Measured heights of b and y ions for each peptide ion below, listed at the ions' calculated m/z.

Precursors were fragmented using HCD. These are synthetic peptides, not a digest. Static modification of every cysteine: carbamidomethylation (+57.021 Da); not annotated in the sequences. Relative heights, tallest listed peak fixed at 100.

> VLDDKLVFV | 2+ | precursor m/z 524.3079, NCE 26
(118.086 20) = y1;
(213.160 40) = b2;
(265.155 47) = y2;
(328.187 4) = b3;
(443.214 1) = b4;
(465.768 4) = b8 2+;
(474.774 3) = y8 2+;
(571.309 36) = b5;
(605.402 3) = y5;
(684.393 24) = b6;
(720.429 9) = y6;
(783.461 55) = b7;
(835.456 100) = y7;
(930.529 30) = b8;
(948.540 26) = y8

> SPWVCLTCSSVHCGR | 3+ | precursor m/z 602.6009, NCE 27
(175.119 8) = y1;
(185.092 15) = b2;
(265.119 5) = y4 2+;
(371.171 23) = b3;
(392.171 7) = y3;
(470.240 13) = b4;
(481.700 4) = y8 2+;
(529.230 17) = y4;
(532.224 18) = y9 2+;
(588.766 17) = y10 2+;
(628.298 5) = y5;
(668.781 100) = y11 2+;
(718.316 55) = y12 2+;
(802.362 10) = y7;
(811.355 44) = y13 2+;
(962.393 11) = y8;
(1063.441 9) = y9

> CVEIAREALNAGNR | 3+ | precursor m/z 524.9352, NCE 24
(260.106 13) = b2;
(266.135 1) = y5 2+;
(346.183 4) = y3;
(389.149 6) = b3;
(417.220 4) = y4;
(429.711 2) = b7 2+;
(465.229 6) = b8 2+;
(500.768 2) = y9 2+;
(521.771 2) = b9 2+;
(531.263 12) = y5;
(536.286 14) = y10 2+;
(578.793 2) = b10 2+;
(592.828 19) = y11 2+;
(644.347 3) = y6;
(657.350 100) = y12 2+;
(706.884 7) = y13 2+;
(929.451 3) = b8;
(1042.535 1) = b9

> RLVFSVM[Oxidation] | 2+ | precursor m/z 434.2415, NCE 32
(166.053 100) = y1;
(265.122 12) = y2;
(270.192 3) = b2;
(369.261 9) = b3;
(516.329 13) = b4;
(603.361 45) = b5;
(702.430 26) = b6

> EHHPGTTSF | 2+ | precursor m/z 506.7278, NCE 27
(166.086 92) = y1;
(253.118 100) = y2;
(267.109 20) = b2;
(330.148 5) = b6 2+;
(354.166 9) = y3;
(380.672 12) = b7 2+;
(404.168 76) = b3;
(424.188 30) = b8 2+;
(442.206 7) = y8 2+;
(455.214 3) = y4;
(558.242 6) = b5;
(609.288 45) = y6;
(659.290 13) = b6;
(746.347 10) = y7;
(760.337 19) = b7;
(847.369 25) = b8

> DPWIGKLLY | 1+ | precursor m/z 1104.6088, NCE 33
(213.087 12) = b2;
(295.165 2) = y2;
(399.166 100) = b3;
(512.250 29) = b4;
(536.344 11) = y4;
(569.272 17) = b5;
(593.366 24) = y5;
(697.367 13) = b6;
(706.450 10) = y6;
(810.451 46) = b7;
(892.529 3) = y7;
(923.535 21) = b8;
(989.582 18) = y8

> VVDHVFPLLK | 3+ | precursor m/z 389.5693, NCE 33
(147.113 100) = y1;
(199.144 6) = b2;
(226.119 4) = b4 2+;
(235.670 5) = y4 2+;
(260.197 69) = y2;
(373.281 14) = y3;
(427.268 30) = y7 2+;
(451.230 58) = b4;
(470.334 76) = y4;
(484.782 27) = y8 2+;
(534.316 15) = y9 2+;
(550.298 14) = b5;
(617.402 49) = y5;
(697.367 11) = b6;
(716.471 30) = y6;
(853.529 6) = y7